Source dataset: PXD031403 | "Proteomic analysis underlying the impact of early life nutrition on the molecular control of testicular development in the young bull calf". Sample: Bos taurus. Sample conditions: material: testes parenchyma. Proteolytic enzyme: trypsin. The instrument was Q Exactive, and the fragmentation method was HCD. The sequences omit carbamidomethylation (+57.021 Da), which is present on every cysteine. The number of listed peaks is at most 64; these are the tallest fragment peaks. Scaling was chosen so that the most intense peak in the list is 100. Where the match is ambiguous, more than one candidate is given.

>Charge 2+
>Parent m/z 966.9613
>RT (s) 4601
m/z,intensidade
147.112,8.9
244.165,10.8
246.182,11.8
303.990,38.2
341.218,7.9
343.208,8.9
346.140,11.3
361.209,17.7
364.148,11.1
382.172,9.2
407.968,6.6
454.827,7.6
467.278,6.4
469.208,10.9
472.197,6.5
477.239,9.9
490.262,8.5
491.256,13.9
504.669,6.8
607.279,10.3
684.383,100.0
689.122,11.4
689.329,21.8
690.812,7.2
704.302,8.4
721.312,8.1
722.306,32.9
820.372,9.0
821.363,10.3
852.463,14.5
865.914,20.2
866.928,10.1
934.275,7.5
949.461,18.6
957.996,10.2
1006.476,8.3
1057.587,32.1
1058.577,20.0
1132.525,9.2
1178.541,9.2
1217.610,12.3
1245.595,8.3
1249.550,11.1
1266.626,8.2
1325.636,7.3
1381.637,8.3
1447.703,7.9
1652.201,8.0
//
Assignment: VAEGEETCPYLPPFPAR, 0.90
Mods: only the fixed ones
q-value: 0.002
Protein: Large ribosomal subunit protein mL38 (MRPL38, Q3ZBF3)
Residues: 245-261
Measured neutral mass: 1931.908 Da
Residues the ladder does not order: V1-E5, E6-T7, P9-L11, P12-F14, P15-R17
Fragment matches: 684.383 (y6), 1057.587 (y9), 1217.610 (y10), 1249.550 (b11), 343.208 (y3), 1447.703 (y12)